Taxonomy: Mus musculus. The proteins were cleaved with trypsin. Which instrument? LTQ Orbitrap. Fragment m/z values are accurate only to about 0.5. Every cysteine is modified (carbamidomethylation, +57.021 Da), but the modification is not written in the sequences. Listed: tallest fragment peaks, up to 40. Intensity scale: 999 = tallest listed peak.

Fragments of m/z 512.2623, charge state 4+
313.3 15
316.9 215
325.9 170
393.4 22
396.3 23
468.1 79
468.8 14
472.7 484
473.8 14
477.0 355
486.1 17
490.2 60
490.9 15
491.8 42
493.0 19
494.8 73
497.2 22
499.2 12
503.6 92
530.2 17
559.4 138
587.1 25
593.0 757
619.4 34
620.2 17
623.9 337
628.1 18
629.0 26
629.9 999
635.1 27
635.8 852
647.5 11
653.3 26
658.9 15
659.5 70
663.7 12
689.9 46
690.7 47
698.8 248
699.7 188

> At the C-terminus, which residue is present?
R, that is, arginine.

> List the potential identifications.
AAQTSDSEKIHLDEKAFR, probability 99%

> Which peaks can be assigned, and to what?
325.9 is y5++ | 393.4 is y3+ | 559.4 is y14+++ | 593.0 is y15+++ | 629.0 is y10++ | 635.8 is y16+++ | 698.8 is b13++

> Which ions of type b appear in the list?
b13.

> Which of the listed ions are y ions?
y3, y5, y10, y14, y15 and y16.

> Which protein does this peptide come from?
Transaldolase (Taldo1, Q93092), residues 278 to 295.

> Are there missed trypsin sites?
Number missed: 2, directly after K9 and K15.